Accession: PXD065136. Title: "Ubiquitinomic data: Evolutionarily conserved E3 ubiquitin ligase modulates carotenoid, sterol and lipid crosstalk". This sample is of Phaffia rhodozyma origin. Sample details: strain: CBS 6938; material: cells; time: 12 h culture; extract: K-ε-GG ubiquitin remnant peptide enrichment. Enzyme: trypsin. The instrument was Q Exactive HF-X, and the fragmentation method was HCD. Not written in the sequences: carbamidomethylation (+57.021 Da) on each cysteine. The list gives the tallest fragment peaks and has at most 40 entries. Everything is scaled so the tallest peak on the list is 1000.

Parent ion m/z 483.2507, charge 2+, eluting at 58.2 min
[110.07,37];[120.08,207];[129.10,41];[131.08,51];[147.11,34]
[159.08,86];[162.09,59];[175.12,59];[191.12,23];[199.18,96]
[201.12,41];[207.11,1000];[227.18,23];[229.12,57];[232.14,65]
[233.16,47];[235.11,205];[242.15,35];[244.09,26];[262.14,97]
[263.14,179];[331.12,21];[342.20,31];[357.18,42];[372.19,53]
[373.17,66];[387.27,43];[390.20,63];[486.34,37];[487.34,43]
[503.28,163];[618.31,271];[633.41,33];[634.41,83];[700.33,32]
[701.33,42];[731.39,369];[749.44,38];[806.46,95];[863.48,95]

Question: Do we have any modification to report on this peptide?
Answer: The answer is no.

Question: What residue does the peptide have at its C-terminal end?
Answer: Lysine, K.

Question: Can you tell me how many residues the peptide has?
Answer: Residues: 8.

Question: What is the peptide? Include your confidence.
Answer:
#1 SFIDLQDK (99%)

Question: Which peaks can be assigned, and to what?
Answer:
  147.11 y(1)
  262.14 y(2)
  390.20 y(3)
  503.28 y(4)
  618.31 y(5)
  731.39 y(6)
  235.11 b(2)
  129.10 y(1)-H2O
  372.19 y(3)-H2O
  373.17 y(3)-NH3
  207.11 a(2)
  201.12 internal-ID-CO
  229.12 internal-ID
  242.15 internal-LQ
  244.09 internal-QD
  342.20 internal-IDL
  357.18 internal-DLQ
  120.08 immonium F
Likely interfering peptide: TGGDFVLVR (2+, m/z 482.27): b(2) 159.08, y(1) 175.12, b(4) 331.12, y(3) 387.27, y(4) 486.34, y(5) 633.41